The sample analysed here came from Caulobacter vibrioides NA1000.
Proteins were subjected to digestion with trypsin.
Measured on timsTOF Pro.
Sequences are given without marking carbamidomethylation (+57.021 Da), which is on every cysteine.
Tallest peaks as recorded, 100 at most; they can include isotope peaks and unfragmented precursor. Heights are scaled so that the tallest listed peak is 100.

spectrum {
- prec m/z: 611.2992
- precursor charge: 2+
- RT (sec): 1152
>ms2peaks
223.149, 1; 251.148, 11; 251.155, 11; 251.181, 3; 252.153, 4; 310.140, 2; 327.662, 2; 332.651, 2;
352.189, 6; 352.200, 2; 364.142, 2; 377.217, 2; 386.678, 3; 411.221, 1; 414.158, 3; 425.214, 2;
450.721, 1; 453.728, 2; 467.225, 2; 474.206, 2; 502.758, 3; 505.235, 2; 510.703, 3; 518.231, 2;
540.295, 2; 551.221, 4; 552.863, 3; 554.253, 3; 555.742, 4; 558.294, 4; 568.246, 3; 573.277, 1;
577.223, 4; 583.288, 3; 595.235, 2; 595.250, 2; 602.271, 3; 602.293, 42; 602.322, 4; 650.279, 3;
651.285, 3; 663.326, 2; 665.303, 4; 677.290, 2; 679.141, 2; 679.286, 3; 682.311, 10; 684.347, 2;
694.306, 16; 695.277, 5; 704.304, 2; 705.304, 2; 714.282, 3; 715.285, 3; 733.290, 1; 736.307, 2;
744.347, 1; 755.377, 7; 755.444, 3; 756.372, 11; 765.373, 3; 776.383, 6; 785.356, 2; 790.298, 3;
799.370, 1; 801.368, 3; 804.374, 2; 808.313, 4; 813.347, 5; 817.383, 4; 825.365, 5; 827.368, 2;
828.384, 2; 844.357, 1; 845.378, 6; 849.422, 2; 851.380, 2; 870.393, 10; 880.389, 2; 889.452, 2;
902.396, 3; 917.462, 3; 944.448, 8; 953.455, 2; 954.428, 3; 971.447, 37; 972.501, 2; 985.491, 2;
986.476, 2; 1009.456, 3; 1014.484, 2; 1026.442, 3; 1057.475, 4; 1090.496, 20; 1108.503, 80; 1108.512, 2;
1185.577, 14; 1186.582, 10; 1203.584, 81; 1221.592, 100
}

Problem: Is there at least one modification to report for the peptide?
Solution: No, none.

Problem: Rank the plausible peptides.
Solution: LHTDSQYVMK 0.99

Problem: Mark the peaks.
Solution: b2 251.148 | b2 M+1 252.153 | b6-H2O++ 332.651 | b3 352.200 | y3 377.217 | b4 467.225 | y4 540.295 | b5 554.253 | prec-H2O++ 602.293 | b6 682.311 | y6 755.377 | a7 817.383 | b7-H2O 827.368 | b7 845.378 | y7 870.393 | b8 944.448 | y8-H2O 953.455 | y8-NH3 954.428 | y8 971.447 | b9-H2O 1057.475 | y9-H2O 1090.496 | y9 1108.512 | prec 1221.592

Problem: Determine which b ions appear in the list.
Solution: b2, b3, b4, b5, b6, b7 and b8.

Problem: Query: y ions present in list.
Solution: y3, y4, y6, y7, y8 and y9.